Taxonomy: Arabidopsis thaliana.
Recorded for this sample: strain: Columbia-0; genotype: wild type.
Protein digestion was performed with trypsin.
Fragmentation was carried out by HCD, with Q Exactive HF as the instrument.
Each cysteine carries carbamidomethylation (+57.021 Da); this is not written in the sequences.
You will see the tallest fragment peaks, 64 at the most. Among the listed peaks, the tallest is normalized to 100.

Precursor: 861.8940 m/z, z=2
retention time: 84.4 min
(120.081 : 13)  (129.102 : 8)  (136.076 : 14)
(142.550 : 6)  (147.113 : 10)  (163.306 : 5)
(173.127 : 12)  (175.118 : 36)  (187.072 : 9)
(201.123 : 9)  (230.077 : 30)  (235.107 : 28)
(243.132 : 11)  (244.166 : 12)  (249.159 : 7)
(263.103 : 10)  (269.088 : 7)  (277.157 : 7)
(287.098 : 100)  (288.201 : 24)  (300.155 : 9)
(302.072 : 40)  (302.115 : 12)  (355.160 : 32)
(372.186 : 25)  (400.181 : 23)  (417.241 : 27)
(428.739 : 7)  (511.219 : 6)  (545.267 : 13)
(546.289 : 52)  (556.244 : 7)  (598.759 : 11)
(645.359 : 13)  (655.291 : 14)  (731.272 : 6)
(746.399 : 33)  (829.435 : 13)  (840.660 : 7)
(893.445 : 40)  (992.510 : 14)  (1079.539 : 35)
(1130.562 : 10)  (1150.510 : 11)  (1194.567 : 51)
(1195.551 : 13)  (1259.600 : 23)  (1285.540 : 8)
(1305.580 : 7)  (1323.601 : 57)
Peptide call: DNGLEDSVM(ox)TVEEIR
Match confidence: 99%
Other contenders: none close
Error: -2.5 ppm; Intensity explained: 69%; Bond coverage: 13 of 14; Measured neutral mass: 1721.773 Da; Stretches of unproven order: D1-N2
Annotation:
m/z 173.127: int TV-CO
m/z 175.118: y1
m/z 201.123: int TV
m/z 230.077: b2
m/z 243.132: int LE
m/z 269.088: b3-H2O
m/z 287.098: b3
m/z 288.201: y2
m/z 300.155: int GLE
m/z 372.186: a4
m/z 400.181: b4
m/z 417.241: y3
m/z 511.219: b5-H2O
m/z 546.289: y4
m/z 645.359: y5
m/z 731.272: b7
m/z 746.399: y6
m/z 829.435: y7-CH4SO
m/z 893.445: y7
m/z 992.510: y8
m/z 1079.539: y9
m/z 1130.562: y10-CH4SO
m/z 1194.567: y10
m/z 1259.600: y11-CH4SO
m/z 1305.580: y11-H2O
m/z 1323.601: y11